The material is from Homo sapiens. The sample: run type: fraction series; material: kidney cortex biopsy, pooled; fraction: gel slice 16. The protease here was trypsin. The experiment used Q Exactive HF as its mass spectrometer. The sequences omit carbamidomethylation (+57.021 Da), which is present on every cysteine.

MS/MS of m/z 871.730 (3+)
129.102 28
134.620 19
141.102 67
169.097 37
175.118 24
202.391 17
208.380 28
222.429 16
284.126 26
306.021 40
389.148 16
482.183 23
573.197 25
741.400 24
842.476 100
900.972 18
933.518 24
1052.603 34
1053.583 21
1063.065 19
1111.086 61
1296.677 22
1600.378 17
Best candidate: [+26.0157]-AADCEVEQWDSDEPIPAKELER 40%; else another sequence or form 60%
Measured neutral mass: 2612.168 Da
Fragment assignments:
mz,ion
141.102,a2
169.097,b2
175.118,y1
284.126,b3
389.148,CEV internal
573.197,b5
842.476,y7
1052.603,y9
1296.677,y11